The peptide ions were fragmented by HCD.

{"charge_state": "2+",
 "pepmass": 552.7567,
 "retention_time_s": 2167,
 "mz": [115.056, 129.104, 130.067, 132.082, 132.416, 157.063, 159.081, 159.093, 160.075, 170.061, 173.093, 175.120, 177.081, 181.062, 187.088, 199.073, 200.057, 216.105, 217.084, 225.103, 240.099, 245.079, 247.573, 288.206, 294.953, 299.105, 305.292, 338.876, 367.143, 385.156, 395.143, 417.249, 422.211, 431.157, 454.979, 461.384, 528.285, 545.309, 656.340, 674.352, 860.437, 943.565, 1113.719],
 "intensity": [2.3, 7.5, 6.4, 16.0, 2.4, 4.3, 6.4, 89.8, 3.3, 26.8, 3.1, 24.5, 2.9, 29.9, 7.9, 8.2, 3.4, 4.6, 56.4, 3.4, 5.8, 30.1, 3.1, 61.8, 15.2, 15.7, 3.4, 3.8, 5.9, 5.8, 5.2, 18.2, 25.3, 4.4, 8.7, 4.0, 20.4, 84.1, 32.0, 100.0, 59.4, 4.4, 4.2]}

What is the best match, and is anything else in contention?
{"DEWEQEIR": "high, 99%"}

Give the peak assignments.
imm(W) (159.093) | y1 (175.120) | a2 (217.084) | b2 (245.079) | y2 (288.206) | y3 (417.249) | y6-NH3^2 (422.211) | b3 (431.157) | y4-NH3 (528.285) | y4 (545.309) | y5-H2O (656.340) | y5 (674.352) | y6 (860.437)

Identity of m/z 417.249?
m/z 417.249 is labelled y3, which refers to the last 3 residues (EIR), charge 1+.

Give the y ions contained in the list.
y1, y2, y3, y4, y5 and y6.

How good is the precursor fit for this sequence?
The computed m/z is 552.7515; the error is therefore +9.5 ppm.

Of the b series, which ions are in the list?
b2 and b3.